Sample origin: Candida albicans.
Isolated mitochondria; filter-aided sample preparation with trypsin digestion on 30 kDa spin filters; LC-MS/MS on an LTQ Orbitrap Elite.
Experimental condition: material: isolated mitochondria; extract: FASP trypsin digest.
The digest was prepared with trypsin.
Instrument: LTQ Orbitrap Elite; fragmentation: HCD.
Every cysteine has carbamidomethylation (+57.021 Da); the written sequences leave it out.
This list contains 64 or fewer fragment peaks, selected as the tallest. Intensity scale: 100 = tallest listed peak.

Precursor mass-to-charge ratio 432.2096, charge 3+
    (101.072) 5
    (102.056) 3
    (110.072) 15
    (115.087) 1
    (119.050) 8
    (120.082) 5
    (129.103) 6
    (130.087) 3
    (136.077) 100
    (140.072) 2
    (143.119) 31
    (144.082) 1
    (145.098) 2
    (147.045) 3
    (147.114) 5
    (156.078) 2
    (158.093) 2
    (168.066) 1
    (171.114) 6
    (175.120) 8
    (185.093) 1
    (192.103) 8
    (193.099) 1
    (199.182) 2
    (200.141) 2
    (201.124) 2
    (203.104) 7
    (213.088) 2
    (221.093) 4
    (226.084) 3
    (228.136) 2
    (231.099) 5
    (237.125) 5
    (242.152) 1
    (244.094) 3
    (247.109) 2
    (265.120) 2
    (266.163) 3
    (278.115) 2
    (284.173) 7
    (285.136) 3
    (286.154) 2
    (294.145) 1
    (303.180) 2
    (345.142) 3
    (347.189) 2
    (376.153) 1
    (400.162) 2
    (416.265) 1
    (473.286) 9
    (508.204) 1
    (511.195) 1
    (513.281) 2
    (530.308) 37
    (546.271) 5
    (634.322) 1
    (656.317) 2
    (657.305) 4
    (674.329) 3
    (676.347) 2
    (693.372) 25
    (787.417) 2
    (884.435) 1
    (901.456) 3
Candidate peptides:
#1 YTENLQDFHK [99%]
PTMs: none
Elemental formula: C58H83N15O19
Precursor error: +6.2 ppm
Organism: Candida albicans
Order taken from the database: Y1-T2, D7-F8
Peaks accounted for: 101.072: imm Q; 102.056: imm E; 110.072: imm H; 120.082: imm F; 129.103: y1-H2O; 130.087: y1-NH3; 136.077: imm Y; 147.114: y1; 200.141: NL-CO internal; 203.104: TE-CO internal; 213.088: TE-H2O internal; 226.084: EN-H2O internal; 228.136: NL internal; 231.099: TE internal; 237.125: a2; 242.152: LQ internal; 244.094: EN internal; 247.109: b2-H2O; 265.120: b2; 266.163: y2-H2O; 284.173: y2; 285.136: FH internal; 345.142: TEN internal; 376.153: b3-H2O; 400.162: DFH internal; 508.204: b4; 546.271: y4; 656.317: y5-H2O; 657.305: y5-NH3; 674.329: y5; 787.417: y6; 884.435: y7-NH3; 901.456: y7
Another precursor seems to contribute: GLYGGLQR, 2+, precursor 432.24. Ions: 171.114: b2; 175.120: y1; 303.180: y2; 416.265: y3; 473.286: y4; 530.308: y5; 693.372: y6